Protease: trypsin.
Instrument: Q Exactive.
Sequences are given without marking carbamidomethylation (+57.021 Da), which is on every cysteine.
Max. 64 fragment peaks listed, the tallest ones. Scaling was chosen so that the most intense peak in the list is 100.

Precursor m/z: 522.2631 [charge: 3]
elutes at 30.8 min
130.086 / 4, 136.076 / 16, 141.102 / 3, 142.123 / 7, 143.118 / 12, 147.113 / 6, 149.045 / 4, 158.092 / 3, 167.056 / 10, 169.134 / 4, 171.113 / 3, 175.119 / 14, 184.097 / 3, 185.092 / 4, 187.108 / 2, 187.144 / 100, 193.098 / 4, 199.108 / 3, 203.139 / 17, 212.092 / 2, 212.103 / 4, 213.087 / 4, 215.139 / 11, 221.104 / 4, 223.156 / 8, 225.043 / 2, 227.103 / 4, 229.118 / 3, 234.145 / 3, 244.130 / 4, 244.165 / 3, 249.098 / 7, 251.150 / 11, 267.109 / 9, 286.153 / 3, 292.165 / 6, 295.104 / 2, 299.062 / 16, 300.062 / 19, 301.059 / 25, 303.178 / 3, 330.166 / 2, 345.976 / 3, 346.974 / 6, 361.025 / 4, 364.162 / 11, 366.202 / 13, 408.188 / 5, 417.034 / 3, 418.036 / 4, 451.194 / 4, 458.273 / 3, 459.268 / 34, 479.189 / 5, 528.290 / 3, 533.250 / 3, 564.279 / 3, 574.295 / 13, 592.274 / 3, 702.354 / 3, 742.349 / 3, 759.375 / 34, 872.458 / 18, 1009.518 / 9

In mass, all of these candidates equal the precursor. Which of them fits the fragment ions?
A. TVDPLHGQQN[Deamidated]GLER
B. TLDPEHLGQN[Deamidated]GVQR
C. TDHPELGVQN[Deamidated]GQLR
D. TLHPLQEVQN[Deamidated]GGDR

Option: B; peptide: TLDPEHLGQN[Deamidated]GVQR.

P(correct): 99%
Identified fragments: {"a2": 187.144, "y7": 759.375, "y4": 459.268, "y8": 872.458, "y1": 175.119, "y5": 574.295, "int. LG-CO": 143.118, "b2": 215.139, "int. HL": 251.150, "int. PEH": 364.162, "y9": 1009.518, "int. EH": 267.109, "int. HL-CO": 223.156, "int. EH-H2O": 249.098, "int. DPEH": 479.189, "int. DP": 213.087, "int. DP-CO": 185.092, "int. PE": 227.103, "y6": 702.354, "y2-NH3": 286.153, "int. PE-CO": 199.108, "int. LG": 171.113, "int. LD": 229.118, "y1-NH3": 158.092, "y2": 303.178, "y7-NH3": 742.349, "b3": 330.166}